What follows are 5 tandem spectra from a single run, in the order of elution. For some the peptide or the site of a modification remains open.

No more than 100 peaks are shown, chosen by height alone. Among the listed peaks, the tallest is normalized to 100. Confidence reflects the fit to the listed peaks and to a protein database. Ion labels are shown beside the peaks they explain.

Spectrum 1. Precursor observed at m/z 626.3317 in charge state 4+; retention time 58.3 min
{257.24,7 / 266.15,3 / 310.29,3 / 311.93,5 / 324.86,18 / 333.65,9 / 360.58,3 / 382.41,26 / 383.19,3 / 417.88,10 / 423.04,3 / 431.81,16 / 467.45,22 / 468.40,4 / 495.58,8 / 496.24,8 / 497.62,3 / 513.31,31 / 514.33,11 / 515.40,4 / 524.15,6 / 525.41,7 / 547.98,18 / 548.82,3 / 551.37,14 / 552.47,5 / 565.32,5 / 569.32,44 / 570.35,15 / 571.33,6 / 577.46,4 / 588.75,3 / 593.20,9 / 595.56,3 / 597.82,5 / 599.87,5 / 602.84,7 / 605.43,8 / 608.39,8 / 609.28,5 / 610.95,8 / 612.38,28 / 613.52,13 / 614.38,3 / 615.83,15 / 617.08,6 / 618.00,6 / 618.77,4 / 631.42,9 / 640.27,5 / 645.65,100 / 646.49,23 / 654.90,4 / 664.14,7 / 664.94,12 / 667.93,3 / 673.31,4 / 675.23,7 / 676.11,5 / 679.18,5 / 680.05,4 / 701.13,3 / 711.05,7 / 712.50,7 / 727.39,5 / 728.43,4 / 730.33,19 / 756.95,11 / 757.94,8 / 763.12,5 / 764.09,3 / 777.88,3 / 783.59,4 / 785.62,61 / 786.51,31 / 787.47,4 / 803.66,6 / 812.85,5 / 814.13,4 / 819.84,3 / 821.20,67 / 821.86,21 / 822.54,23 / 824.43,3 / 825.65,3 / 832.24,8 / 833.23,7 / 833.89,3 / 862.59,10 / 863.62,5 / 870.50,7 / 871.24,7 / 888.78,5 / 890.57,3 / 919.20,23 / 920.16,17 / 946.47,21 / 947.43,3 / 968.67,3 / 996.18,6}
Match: unassigned

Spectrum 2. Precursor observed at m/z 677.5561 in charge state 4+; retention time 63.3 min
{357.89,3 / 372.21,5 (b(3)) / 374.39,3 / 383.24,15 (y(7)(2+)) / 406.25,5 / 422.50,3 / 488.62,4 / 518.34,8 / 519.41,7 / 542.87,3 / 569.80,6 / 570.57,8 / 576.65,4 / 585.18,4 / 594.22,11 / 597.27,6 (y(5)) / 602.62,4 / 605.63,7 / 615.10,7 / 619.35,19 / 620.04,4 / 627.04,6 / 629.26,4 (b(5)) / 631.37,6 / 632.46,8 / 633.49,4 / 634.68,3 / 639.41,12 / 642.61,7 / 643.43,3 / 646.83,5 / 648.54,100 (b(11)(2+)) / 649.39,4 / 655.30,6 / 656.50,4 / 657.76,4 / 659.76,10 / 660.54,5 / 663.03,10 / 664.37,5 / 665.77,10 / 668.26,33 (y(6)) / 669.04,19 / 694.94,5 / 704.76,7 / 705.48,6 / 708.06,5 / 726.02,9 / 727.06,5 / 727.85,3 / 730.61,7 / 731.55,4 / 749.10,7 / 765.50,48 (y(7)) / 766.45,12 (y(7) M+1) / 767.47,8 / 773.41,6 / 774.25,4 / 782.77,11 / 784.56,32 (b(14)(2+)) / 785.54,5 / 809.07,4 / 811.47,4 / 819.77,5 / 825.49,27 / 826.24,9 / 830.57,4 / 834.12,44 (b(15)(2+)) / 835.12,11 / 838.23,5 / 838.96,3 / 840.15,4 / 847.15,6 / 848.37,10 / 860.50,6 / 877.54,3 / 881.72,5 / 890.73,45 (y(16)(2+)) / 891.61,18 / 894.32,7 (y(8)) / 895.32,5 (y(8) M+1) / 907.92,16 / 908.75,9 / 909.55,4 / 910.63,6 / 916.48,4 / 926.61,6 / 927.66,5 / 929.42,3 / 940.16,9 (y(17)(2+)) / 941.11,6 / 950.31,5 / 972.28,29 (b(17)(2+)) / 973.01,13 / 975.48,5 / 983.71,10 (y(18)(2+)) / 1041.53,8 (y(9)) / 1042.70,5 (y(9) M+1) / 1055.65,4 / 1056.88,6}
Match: AYHEQLSVSEISNAVFEPASMMTK plus a calcium ion in place of two protons (+37.947 Da), site not determined (confidence 90%)
Taxon: Trypanosoma brucei

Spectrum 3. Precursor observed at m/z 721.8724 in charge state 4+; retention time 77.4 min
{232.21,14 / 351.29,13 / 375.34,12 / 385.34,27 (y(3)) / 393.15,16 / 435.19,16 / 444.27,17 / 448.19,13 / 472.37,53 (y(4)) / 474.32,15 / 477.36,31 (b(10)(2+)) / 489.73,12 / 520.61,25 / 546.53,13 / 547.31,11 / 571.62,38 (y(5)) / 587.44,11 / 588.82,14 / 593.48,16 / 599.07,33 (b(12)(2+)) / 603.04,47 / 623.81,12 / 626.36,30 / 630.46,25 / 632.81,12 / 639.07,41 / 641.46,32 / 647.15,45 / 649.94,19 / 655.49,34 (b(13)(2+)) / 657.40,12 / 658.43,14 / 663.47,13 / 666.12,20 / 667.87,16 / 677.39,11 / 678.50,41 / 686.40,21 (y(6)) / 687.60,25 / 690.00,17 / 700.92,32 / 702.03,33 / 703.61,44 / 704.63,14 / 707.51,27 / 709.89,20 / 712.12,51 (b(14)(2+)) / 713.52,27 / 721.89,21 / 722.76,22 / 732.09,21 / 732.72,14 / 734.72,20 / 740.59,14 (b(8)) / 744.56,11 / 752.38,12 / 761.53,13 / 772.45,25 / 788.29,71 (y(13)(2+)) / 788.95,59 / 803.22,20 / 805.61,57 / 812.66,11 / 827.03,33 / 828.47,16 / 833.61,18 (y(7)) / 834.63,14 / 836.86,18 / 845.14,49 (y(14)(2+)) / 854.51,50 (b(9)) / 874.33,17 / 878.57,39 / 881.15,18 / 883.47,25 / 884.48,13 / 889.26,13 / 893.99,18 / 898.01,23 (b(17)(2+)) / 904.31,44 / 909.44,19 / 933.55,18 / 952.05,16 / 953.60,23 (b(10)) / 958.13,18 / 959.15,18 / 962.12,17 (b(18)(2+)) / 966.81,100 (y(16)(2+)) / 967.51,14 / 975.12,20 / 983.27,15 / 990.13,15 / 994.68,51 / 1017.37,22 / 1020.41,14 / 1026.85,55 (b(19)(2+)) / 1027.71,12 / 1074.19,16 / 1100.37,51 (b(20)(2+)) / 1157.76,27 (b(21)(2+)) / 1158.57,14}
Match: RGPSGLGN(deam)NVNELIDAWKEFDVSPLR (confidence 60%); RGPSGLGNN(deam)VNELIDAWKEFDVSPLR (confidence 20%); something else (confidence 20%)

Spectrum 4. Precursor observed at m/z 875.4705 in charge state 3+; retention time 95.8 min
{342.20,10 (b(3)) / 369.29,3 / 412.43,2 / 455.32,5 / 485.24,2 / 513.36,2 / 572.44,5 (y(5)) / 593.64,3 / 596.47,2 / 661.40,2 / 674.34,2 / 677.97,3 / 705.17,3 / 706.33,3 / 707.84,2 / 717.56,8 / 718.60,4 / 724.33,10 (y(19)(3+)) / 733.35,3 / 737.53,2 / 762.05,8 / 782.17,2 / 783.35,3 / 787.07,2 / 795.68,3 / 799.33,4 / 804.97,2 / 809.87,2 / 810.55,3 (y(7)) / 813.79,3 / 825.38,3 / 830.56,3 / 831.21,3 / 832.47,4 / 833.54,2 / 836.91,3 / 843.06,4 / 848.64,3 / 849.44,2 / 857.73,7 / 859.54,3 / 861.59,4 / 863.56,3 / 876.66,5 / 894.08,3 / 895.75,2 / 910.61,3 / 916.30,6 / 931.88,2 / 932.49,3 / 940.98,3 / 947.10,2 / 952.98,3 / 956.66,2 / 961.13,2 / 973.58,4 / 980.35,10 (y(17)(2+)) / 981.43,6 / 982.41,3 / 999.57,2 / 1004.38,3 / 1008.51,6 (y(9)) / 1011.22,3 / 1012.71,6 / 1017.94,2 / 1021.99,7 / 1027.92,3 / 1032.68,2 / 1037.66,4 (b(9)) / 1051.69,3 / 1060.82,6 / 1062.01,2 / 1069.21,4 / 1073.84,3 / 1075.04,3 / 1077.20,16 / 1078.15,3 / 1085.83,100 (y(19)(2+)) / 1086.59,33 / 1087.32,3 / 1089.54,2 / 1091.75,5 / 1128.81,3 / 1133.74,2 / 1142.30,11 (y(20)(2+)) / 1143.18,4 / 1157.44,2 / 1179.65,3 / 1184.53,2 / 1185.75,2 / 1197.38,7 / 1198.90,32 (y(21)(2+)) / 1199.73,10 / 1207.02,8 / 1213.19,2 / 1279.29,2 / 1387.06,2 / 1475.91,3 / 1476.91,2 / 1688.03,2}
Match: VELLPLEGWIESLDVVTHPLTNK, carrying a sodium ion in place of a proton (+21.982 Da) at an undetermined site (confidence 90%)
Taxon: Trypanosoma brucei

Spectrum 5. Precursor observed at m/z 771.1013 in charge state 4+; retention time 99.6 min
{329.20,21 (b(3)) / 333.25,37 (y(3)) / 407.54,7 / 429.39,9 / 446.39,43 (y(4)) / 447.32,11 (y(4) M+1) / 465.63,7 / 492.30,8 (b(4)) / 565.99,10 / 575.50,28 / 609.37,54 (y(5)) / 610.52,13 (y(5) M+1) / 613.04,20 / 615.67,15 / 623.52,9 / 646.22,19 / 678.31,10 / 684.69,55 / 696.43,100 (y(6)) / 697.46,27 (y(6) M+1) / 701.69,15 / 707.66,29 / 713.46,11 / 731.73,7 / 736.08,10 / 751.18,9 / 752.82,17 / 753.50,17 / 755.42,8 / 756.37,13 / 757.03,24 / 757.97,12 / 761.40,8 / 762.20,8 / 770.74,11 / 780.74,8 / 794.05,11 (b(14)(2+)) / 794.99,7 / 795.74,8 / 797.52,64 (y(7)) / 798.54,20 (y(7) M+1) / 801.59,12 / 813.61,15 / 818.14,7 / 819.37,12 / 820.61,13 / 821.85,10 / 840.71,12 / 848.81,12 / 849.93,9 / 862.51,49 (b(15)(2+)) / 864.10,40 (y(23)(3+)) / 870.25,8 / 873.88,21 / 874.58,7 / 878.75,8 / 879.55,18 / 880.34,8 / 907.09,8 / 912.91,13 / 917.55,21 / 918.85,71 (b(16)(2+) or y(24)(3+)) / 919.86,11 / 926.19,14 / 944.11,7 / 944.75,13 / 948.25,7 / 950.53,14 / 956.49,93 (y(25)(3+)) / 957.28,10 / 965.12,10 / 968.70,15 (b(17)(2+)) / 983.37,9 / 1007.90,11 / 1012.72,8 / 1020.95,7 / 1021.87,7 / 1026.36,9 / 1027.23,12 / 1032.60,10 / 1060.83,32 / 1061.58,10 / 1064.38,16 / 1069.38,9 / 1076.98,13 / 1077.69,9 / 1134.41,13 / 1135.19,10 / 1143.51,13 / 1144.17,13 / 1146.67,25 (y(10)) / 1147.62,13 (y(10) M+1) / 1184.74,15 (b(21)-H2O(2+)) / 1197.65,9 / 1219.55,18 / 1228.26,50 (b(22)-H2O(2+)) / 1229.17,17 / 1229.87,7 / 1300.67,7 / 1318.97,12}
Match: SQLYMGPDLADLEDHLVDSFTSYLSAR and a calcium ion in place of two protons (+37.947 Da), position not fixed by the fragments (confidence 90%)
Taxon: Trypanosoma brucei

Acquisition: The sample was taken from Trypanosoma brucei brucei TREU927. Proteolysis: trypsin. Instrument used: LTQ Orbitrap Elite. Expect fragment mass errors of up to 0.5 m/z.